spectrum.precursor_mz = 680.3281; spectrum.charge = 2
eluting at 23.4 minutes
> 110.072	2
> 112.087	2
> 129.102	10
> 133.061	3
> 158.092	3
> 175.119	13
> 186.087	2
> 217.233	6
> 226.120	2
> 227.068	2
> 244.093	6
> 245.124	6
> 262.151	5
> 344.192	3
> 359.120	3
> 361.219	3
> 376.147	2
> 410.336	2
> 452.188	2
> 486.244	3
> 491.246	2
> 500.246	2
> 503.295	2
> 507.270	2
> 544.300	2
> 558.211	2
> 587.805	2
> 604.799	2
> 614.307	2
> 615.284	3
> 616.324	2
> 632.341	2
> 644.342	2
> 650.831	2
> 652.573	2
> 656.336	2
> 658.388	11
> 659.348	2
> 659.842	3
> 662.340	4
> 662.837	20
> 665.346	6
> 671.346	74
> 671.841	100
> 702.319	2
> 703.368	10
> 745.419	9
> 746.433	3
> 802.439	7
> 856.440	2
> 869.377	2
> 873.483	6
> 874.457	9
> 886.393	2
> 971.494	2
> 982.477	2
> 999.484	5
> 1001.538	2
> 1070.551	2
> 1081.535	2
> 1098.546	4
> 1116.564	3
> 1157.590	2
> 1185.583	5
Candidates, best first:
1. DQDQAVAEAERK (0.90)
Modifications: none; Elemental formula: C54H90N18O23; Theoretical neutral mass: 1358.6426 Da; Explained intensity: 16%; Bonds covered: 7 of 11; Source protein: PHD finger protein 20-like protein 1 (Phf20l1, Q8CCJ9); Taxon: Mus musculus; Observed mass: 1358.642 Da; Residues whose order the peaks leave open: D1-Q2, A9-K12
Peak assignments: 112.087 R-NH3 immonium | 129.102 y1-H2O | 227.068 b2-NH3 | 244.093 b2 | 359.120 b3 | 503.295 y4 | 558.211 b5 | 614.307 y11-NH3++ | 632.341 y5 | 703.368 y6 | 802.439 y7 | 856.440 y8-NH3 | 873.483 y8 | 1001.538 y9 | 1098.546 y10-H2O | 1116.564 y10
Probable co-eluting peptide: QGSGRESPSLVSR, charge 2, m/z 680.35; its peaks: 175.119 y1 | 186.087 b2 | 262.151 y2 | 361.219 y3 | 486.244 b5 | 615.284 b6 | 658.388 y6 | 702.319 b7 | 745.419 y7 | 874.457 y8 | 999.484 b10 | 1185.583 b12

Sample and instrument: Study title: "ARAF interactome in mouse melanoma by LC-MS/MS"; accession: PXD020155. Origin (species): Mus musculus. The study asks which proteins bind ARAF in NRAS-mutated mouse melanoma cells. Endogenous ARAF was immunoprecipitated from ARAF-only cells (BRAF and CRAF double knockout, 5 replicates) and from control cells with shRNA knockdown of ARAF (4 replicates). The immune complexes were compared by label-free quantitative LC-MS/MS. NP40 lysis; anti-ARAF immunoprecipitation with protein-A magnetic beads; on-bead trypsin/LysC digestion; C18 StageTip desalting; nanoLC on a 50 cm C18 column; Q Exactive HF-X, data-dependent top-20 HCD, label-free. Sample details: strain: NRAS-mutated mouse melanoma cells; material: cultured melanoma cells; medium: HAM F-12 with 10% fetal bovine serum; extract: anti-ARAF immunoprecipitation, on-bead tryptic digest. Cleavage enzyme: trypsin. MS/MS on Q Exactive HF-X, fragmentation by HCD.